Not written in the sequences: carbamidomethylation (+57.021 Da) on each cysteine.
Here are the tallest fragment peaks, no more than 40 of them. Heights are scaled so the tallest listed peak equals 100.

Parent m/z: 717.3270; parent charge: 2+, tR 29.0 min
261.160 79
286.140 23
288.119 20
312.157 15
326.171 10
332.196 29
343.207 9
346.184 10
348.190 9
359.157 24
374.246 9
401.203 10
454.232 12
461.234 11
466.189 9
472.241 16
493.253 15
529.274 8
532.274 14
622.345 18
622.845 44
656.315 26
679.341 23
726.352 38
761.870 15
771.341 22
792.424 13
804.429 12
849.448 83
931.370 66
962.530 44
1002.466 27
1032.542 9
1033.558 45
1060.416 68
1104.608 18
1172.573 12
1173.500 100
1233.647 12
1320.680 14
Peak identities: 346.184 = y3, 493.253 = y4, 656.315 = y5, 771.341 = y6, 931.370 = y7, 466.189 = y7++, 1060.416 = y8, 1173.500 = y9, 261.160 = b2, 374.246 = b3
Putative peptide: FILECDYFNGR, 99%
Mods: only the fixed ones | Calculated mass: 1432.6445 Da | Precursor mass error: -3.5 ppm | Share of listed intensity explained: 39% | From protein: Oxidoreductase, short chain dehydrogenase/reductase family (MXAN_0211, Q1DFT0) | Residues: 228-238 | Taxon: Myxococcus xanthus | Order not fixed by the main ion series: F1-I2, N9-R11
Looks chimeric with: ISEAALGLFAEGQK [z=2] - 332.196 = y3, 401.203 = b4, 461.234 = y4, 472.241 = b5, 532.274 = y5, 679.341 = y6, 792.424 = y7, 849.448 = y8, 962.530 = y9, 1104.608 = y11, 1233.647 = y12, 1320.680 = y13

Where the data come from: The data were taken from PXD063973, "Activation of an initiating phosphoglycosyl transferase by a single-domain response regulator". The sample was prepared from Myxococcus xanthus DK 1622. Digestion: trypsin. Mass spectrometer: Orbitrap Exploris 480. Fragmentation method: HCD.